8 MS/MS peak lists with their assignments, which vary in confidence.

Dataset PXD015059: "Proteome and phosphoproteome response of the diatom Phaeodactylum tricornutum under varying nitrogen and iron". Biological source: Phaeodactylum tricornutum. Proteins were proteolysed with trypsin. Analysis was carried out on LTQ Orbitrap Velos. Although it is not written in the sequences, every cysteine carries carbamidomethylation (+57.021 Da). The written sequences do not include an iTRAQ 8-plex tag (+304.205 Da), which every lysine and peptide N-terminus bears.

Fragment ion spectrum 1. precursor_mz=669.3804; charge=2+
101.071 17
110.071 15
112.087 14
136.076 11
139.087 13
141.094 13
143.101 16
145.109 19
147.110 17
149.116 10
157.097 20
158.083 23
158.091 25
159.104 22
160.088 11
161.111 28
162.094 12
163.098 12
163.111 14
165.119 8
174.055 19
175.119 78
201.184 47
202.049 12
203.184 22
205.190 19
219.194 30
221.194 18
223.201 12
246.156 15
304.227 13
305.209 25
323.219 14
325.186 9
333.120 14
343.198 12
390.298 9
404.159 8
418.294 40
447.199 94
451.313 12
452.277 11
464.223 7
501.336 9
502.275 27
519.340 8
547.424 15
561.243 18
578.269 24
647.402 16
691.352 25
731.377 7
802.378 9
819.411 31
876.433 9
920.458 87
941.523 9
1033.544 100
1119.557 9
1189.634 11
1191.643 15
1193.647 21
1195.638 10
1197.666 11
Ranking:
#1 ITQINW[+31.9898]AR [fairly confident, 90%]
Modified residues: dioxidation on W6
Precursor mass error: +4.2 ppm
Intensity explained: 42%
Bond coverage: 7 of 7
Protein: Uncharacterized protein (PTTT1_LOCUS31063, A0A8J9X6D7)
Residues the ladder does not order: none
Explained peaks:
101.071 17 Q immonium
110.071 15 unassigned
112.087 14 R-NH3 immonium
136.076 11 unassigned
139.087 13 unassigned
141.094 13 unassigned
143.101 16 unassigned
145.109 19 unassigned
147.110 17 unassigned
149.116 10 unassigned
157.097 20 unassigned
158.083 23 unassigned
158.091 25 y1-NH3
159.104 22 unassigned
160.088 11 unassigned
161.111 28 unassigned
162.094 12 unassigned
163.098 12 unassigned
163.111 14 unassigned
165.119 8 unassigned
174.055 19 unassigned
175.119 78 y1
201.184 47 unassigned
202.049 12 unassigned
203.184 22 unassigned
205.190 19 unassigned
219.194 30 unassigned
221.194 18 unassigned
223.201 12 unassigned
246.156 15 y2
304.227 13 unassigned
305.209 25 unassigned
323.219 14 unassigned
325.186 9 TQI-H2O internal
333.120 14 unassigned
343.198 12 TQI internal
390.298 9 a1
404.159 8 NW[+31.9898]A internal
418.294 40 b1
447.199 94 y3-NH3
451.313 12 unassigned
452.277 11 unassigned
464.223 7 y3
501.336 9 b2-H2O
502.275 27 unassigned
519.340 8 b2
547.424 15 unassigned
561.243 18 y4-NH3
578.269 24 y4
647.402 16 b3
691.352 25 y5
731.377 7 unassigned
802.378 9 y6-NH3
819.411 31 y6
876.433 9 unassigned
920.458 87 y7
941.523 9 unassigned
1033.544 100 unassigned
1119.557 9 unassigned
1189.634 11 unassigned
1191.643 15 unassigned
1193.647 21 unassigned
1195.638 10 unassigned
1197.666 11 unassigned

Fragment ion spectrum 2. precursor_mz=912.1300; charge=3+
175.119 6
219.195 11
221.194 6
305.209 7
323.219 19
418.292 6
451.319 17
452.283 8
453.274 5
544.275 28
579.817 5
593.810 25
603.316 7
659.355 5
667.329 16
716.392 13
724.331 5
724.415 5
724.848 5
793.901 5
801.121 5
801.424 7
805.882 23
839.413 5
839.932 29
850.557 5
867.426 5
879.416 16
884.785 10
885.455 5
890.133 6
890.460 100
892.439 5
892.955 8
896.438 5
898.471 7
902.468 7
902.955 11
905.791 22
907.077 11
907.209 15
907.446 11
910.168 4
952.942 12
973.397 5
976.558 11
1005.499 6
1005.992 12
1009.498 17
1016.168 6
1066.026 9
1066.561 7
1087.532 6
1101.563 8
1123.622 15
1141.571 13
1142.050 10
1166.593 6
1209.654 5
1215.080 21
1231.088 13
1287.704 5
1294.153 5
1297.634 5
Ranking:
#1 FSGQPEHVM[+15.9949]NYFFLLAEEVR at M+1 [confident, 99%]
Modified residues: oxidation on M9
Intensity explained: 52%
Bond coverage: 13 of 19
Protein: glutamate synthase (ferredoxin) (GltX, B7GAZ5)
Residues the ladder does not order: S2-Q4, P5-E6, N10-Y11, E17-V19
Explained peaks:
175.119 6 y1
219.195 11 unassigned
221.194 6 unassigned
305.209 7 unassigned
323.219 19 unassigned
418.292 6 unassigned
451.319 17 unassigned
452.283 8 b1
453.274 5 unassigned
544.275 28 b7 2+
579.817 5 unassigned
593.810 25 b8 2+
603.316 7 y5
659.355 5 unassigned
667.329 16 b9 2+
716.392 13 y6
724.331 5 unassigned
724.415 5 unassigned
724.848 5 unassigned
793.901 5 unassigned
801.121 5 unassigned
801.424 7 unassigned
805.882 23 b11 2+
839.413 5 unassigned
839.932 29 unassigned
850.557 5 unassigned
867.426 5 unassigned
879.416 16 b12 2+
884.785 10 unassigned
885.455 5 unassigned
890.133 6 unassigned
890.460 100 prec-CH4SO 3+
892.439 5 y14 2+
892.955 8 unassigned
896.438 5 unassigned
898.471 7 unassigned
902.468 7 unassigned
902.955 11 unassigned
905.791 22 prec-H2O 3+
907.077 11 unassigned
907.209 15 unassigned
907.446 11 unassigned
910.168 4 unassigned
952.942 12 b13 2+
973.397 5 unassigned
976.558 11 y8
1005.499 6 y16 2+
1005.992 12 y16 2+ iso1
1009.498 17 b14 2+
1016.168 6 unassigned
1066.026 9 b15 2+
1066.561 7 unassigned
1087.532 6 b7
1101.563 8 b16 2+
1123.622 15 y9
1141.571 13 y19 2+
1142.050 10 unassigned
1166.593 6 unassigned
1209.654 5 unassigned
1215.080 21 unassigned
1231.088 13 unassigned
1287.704 5 unassigned
1294.153 5 unassigned
1297.634 5 unassigned

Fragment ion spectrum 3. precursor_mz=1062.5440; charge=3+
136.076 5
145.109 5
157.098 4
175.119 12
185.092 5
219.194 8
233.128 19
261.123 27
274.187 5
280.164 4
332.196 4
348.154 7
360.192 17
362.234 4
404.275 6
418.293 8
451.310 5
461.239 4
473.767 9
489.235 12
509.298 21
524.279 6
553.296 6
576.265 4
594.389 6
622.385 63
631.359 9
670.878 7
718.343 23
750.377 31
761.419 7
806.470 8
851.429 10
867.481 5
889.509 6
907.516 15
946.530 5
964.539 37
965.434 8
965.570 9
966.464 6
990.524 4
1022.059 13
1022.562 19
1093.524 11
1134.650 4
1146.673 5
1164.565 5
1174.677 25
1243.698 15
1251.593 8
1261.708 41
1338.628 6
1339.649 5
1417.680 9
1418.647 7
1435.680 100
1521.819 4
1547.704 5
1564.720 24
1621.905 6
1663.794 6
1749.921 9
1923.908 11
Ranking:
#1 GFLPSTGPLSPYVEPSSAQNTPESYVR at M+1 [confident, 99%]
Modified residues: only the fixed ones
Intensity explained: 81%
Bond coverage: 20 of 26
Protein: Biotin carboxylase C-terminal domain-containing protein (PTTT1_LOCUS35139, A0A8J9SAT3)
Residues the ladder does not order: P4-S5, P8-L9, P11-Y12, Q19-N20, P22-E23, S24-Y25
Explained peaks:
136.076 5 Y immonium
145.109 5 unassigned
157.098 4 PS-CO internal
175.119 12 y1
185.092 5 PS internal
219.194 8 unassigned
233.128 19 PY-CO internal
261.123 27 PY internal
274.187 5 y2
280.164 4 unassigned
332.196 4 unassigned
348.154 7 SPY internal
360.192 17 PYV internal
362.234 4 b1
404.275 6 unassigned
418.293 8 unassigned
451.310 5 unassigned
461.239 4 LSPY internal
473.767 9 unassigned
489.235 12 PYVE internal
509.298 21 b2
524.279 6 y4
553.296 6 PSTGPL internal
576.265 4 PESYV internal
594.389 6 a3
622.385 63 b3
631.359 9 unassigned
670.878 7 unassigned
718.343 23 y13 2+
750.377 31 y6
761.419 7 unassigned
806.470 8 b5
851.429 10 y7
867.481 5 unassigned
889.509 6 b6-H2O
907.516 15 b6
946.530 5 b7-H2O
964.539 37 b7
965.434 8 unassigned
965.570 9 unassigned
966.464 6 unassigned
990.524 4 unassigned
1022.059 13 unassigned
1022.562 19 unassigned
1093.524 11 y9
1134.650 4 unassigned
1146.673 5 a9
1164.565 5 y10
1174.677 25 b9
1243.698 15 b10-H2O
1251.593 8 y11
1261.708 41 b10
1338.628 6 y12
1339.649 5 unassigned
1417.680 9 y13-H2O
1418.647 7 y13-NH3
1435.680 100 y13
1521.819 4 b12
1547.704 5 y14-NH3
1564.720 24 y14
1621.905 6 unassigned
1663.794 6 y15
1749.921 9 b14
1923.908 11 y17

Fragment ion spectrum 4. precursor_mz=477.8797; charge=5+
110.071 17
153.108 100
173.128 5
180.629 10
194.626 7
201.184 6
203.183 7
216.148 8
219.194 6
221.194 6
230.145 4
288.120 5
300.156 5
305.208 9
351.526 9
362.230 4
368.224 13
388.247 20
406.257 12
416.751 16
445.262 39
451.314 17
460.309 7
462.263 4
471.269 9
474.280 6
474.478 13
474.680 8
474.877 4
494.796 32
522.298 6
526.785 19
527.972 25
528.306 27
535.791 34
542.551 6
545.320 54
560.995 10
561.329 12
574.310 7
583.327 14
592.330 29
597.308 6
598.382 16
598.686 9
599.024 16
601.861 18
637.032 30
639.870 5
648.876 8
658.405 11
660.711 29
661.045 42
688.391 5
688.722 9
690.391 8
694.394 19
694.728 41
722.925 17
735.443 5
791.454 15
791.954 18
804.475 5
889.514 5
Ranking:
#1 TADLVHEIITVGPHFK [confident, 99%]
Modified residues: only the fixed ones
Precursor mass error: -2.4 ppm
Intensity explained: 66%
Bond coverage: 15 of 15
Protein: 60S ribosomal protein L7 (PTTT1_LOCUS23247, A0A8J9T5X0)
Residues the ladder does not order: none
Explained peaks:
110.071 17 H immonium
153.108 100 unassigned
173.128 5 unassigned
180.629 10 unassigned
194.626 7 unassigned
201.184 6 unassigned
203.183 7 unassigned
216.148 8 unassigned
219.194 6 unassigned
221.194 6 unassigned
230.145 4 unassigned
288.120 5 unassigned
300.156 5 ADL internal
305.208 9 unassigned
351.526 9 unassigned
362.230 4 unassigned
368.224 13 y3 2+
388.247 20 unassigned
406.257 12 b1
416.751 16 y4 2+
445.262 39 y5 2+
451.314 17 y1
460.309 7 unassigned
462.263 4 b6-H2O 2+
471.269 9 b6 2+
474.280 6 prec-H2O 5+
474.478 13 prec-NH3 5+
474.680 8 prec-NH3 5+ iso1
474.877 4 prec-NH3 5+ iso2
494.796 32 y6 2+
522.298 6 unassigned
526.785 19 b7-H2O 2+
527.972 25 y11 3+
528.306 27 y11 3+ iso1
535.791 34 b7 2+
542.551 6 unassigned
545.320 54 y7 2+
560.995 10 y12 3+
561.329 12 y12 3+ iso1
574.310 7 b3-H2O
583.327 14 b8-H2O 2+
592.330 29 unassigned
597.308 6 unassigned
598.382 16 y2
598.686 9 y13 3+
599.024 16 y13 3+ iso1
601.861 18 y8 2+
637.032 30 y14 3+
639.870 5 b9-H2O 2+
648.876 8 b9 2+
658.405 11 y9 2+
660.711 29 y15 3+
661.045 42 y15 3+ iso1
688.391 5 unassigned
688.722 9 unassigned
690.391 8 b10-H2O 2+
694.394 19 unassigned
694.728 41 unassigned
722.925 17 y10 2+
735.443 5 y3
791.454 15 y11 2+
791.954 18 y11 2+ iso1
804.475 5 b5
889.514 5 y5

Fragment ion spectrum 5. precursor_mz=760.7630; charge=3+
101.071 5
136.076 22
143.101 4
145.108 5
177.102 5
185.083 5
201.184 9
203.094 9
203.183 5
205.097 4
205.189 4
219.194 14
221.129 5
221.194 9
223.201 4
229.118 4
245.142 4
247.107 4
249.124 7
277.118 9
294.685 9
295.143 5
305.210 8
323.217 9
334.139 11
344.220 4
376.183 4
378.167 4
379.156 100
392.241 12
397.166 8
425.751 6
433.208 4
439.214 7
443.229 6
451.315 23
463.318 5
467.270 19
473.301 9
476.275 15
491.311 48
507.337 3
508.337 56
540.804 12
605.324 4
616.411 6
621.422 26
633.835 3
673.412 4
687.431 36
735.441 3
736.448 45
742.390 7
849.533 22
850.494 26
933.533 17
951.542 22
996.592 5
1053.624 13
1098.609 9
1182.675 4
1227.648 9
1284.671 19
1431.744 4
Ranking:
#1 SVPVYTFEGFLDLGK [confident, 99%]
Modified residues: only the fixed ones
Precursor mass error: +0.4 ppm
Intensity explained: 61%
Bond coverage: 13 of 14
Residues the ladder does not order: P3-V4
Explained peaks:
101.071 5 unassigned
136.076 22 Y immonium
143.101 4 unassigned
145.108 5 unassigned
177.102 5 GF-CO internal
185.083 5 unassigned
201.184 9 unassigned
203.094 9 unassigned
203.183 5 unassigned
205.097 4 GF internal
205.189 4 unassigned
219.194 14 unassigned
221.129 5 TF-CO internal
221.194 9 unassigned
223.201 4 unassigned
229.118 4 LD internal
245.142 4 unassigned
247.107 4 unassigned
249.124 7 TF internal
277.118 9 FE internal
294.685 9 unassigned
295.143 5 unassigned
305.210 8 cleaved tag
323.217 9 unassigned
334.139 11 FEG internal
344.220 4 unassigned
376.183 4 FLD internal
378.167 4 TFE internal
379.156 100 unassigned
392.241 12 b1
397.166 8 unassigned
425.751 6 unassigned
433.208 4 GFLD internal
439.214 7 unassigned
443.229 6 unassigned
451.315 23 y1
463.318 5 a2
467.270 19 unassigned
473.301 9 b2-H2O
476.275 15 unassigned
491.311 48 b2
507.337 3 unassigned
508.337 56 y2
540.804 12 unassigned
605.324 4 unassigned
616.411 6 unassigned
621.422 26 y3
633.835 3 unassigned
673.412 4 unassigned
687.431 36 b4
735.441 3 unassigned
736.448 45 y4
742.390 7 unassigned
849.533 22 y5
850.494 26 b5
933.533 17 b6-H2O
951.542 22 b6
996.592 5 y6
1053.624 13 y7
1098.609 9 b7
1182.675 4 unassigned
1227.648 9 b8
1284.671 19 b9
1431.744 4 b10

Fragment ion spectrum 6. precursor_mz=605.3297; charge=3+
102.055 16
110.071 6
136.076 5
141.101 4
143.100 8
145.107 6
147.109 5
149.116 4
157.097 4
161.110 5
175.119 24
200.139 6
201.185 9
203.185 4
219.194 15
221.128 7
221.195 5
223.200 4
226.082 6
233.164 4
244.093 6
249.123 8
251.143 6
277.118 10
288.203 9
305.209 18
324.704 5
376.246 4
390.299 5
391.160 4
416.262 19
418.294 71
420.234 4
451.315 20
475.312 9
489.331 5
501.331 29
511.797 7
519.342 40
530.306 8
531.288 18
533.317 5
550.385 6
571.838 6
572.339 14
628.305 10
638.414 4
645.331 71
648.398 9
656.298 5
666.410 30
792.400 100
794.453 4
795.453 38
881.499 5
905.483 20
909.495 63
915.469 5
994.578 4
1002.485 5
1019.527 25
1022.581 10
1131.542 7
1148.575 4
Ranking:
#1 LTFENLFNN[+0.9840]QIR [fairly confident, 85%]
#2 LTFENLFN[+0.9840]NQIR [doubtful, 10%]
The doubt is over which residue is modified.
Modified residues: deamidation on N9
Precursor mass error: -0.2 ppm
Intensity explained: 74%
Bond coverage: 11 of 11
Protein: E1 ubiquitin-activating enzyme (hUba1, B7G3Z1)
Residues the ladder does not order: none
Explained peaks for the leading candidate:
102.055 16 E immonium
110.071 6 unassigned
136.076 5 unassigned
141.101 4 unassigned
143.100 8 unassigned
145.107 6 unassigned
147.109 5 unassigned
149.116 4 unassigned
157.097 4 unassigned
161.110 5 unassigned
175.119 24 y1
200.139 6 unassigned
201.185 9 unassigned
203.185 4 unassigned
219.194 15 unassigned
221.128 7 TF-CO internal
221.195 5 unassigned
223.200 4 unassigned
226.082 6 EN-H2O internal
233.164 4 unassigned
244.093 6 EN internal
249.123 8 TF internal
251.143 6 unassigned
277.118 10 FE internal
288.203 9 y2
305.209 18 unassigned
324.704 5 unassigned
376.246 4 unassigned
390.299 5 a1
391.160 4 FEN internal
416.262 19 y3
418.294 71 b1
420.234 4 unassigned
451.315 20 unassigned
475.312 9 unassigned
489.331 5 unassigned
501.331 29 b2-H2O
511.797 7 unassigned
519.342 40 b2
530.306 8 unassigned
531.288 18 y4
533.317 5 unassigned
550.385 6 unassigned
571.838 6 unassigned
572.339 14 unassigned
628.305 10 y5-NH3
638.414 4 a3
645.331 71 y5
648.398 9 b3-H2O
656.298 5 unassigned
666.410 30 b3
792.400 100 y6
794.453 4 unassigned
795.453 38 b4
881.499 5 a5
905.483 20 y7
909.495 63 b5
915.469 5 unassigned
994.578 4 unassigned
1002.485 5 unassigned
1019.527 25 y8
1022.581 10 b6
1131.542 7 y9-NH3
1148.575 4 y9

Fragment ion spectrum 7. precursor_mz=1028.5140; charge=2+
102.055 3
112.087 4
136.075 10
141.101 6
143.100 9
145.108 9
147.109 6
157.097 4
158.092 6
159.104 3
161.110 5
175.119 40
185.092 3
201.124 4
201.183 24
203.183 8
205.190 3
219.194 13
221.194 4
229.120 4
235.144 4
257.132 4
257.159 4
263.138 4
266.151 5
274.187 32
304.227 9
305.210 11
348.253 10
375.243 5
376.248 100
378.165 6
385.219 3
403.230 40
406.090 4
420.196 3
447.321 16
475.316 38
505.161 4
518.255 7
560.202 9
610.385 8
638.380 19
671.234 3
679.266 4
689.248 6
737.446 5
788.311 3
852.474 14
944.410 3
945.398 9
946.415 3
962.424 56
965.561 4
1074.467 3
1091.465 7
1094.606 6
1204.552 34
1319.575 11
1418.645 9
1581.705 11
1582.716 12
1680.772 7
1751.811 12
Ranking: not identified

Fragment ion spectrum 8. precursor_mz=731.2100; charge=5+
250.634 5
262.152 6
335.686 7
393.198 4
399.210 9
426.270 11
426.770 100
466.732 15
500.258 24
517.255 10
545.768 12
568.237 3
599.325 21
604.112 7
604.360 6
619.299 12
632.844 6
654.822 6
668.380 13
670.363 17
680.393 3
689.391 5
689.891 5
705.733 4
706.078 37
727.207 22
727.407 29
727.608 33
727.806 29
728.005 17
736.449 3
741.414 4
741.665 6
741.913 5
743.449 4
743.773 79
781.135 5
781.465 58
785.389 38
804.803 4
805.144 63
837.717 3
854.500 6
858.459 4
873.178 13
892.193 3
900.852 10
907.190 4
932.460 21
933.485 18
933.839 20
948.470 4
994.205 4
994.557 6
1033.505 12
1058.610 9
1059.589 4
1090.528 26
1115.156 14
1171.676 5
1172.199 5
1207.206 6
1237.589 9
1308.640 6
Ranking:
#1 KDPENLLLRDEALLLAFGTFDAVTHSR at M+2 [confident, 99%]
Modified residues: only the fixed ones
Intensity explained: 84%
Bond coverage: 15 of 26
Protein: Uncharacterized protein (PHATRDRAFT_48686, B7G7D1)
Residues the ladder does not order: K1-D2, P3-A12, S26-R27
Explained peaks:
250.634 5 y4 2+
262.152 6 y2
335.686 7 y6 2+
393.198 4 y7 2+
399.210 9 y3
426.270 11 unassigned
426.770 100 b2 2+
466.732 15 y8 2+
500.258 24 y4
517.255 10 y9 2+
545.768 12 y10 2+
568.237 3 unassigned
599.325 21 y5
604.112 7 unassigned
604.360 6 unassigned
619.299 12 y11 2+
632.844 6 unassigned
654.822 6 y12 2+
668.380 13 b12 3+
670.363 17 y6
680.393 3 PENLLL internal
689.391 5 unassigned
689.891 5 unassigned
705.733 4 unassigned
706.078 37 b13 3+
727.207 22 prec-H2O 5+
727.407 29 prec-NH3 5+
727.608 33 prec-NH3 5+ iso1
727.806 29 prec-NH3 5+ iso2
728.005 17 prec-NH3 5+ iso3
736.449 3 unassigned
741.414 4 unassigned
741.665 6 unassigned
741.913 5 unassigned
743.449 4 unassigned
743.773 79 b14 3+
781.135 5 unassigned
781.465 58 b15 3+
785.389 38 y7
804.803 4 unassigned
805.144 63 b16 3+
837.717 3 unassigned
854.500 6 unassigned
858.459 4 unassigned
873.178 13 b18 3+
892.193 3 unassigned
900.852 10 unassigned
907.190 4 unassigned
932.460 21 y8
933.485 18 y25 3+
933.839 20 unassigned
948.470 4 unassigned
994.205 4 unassigned
994.557 6 unassigned
1033.505 12 y9
1058.610 9 b13 2+
1059.589 4 unassigned
1090.528 26 y10
1115.156 14 b14 2+
1171.676 5 b15 2+
1172.199 5 unassigned
1207.206 6 b16 2+
1237.589 9 y11
1308.640 6 y12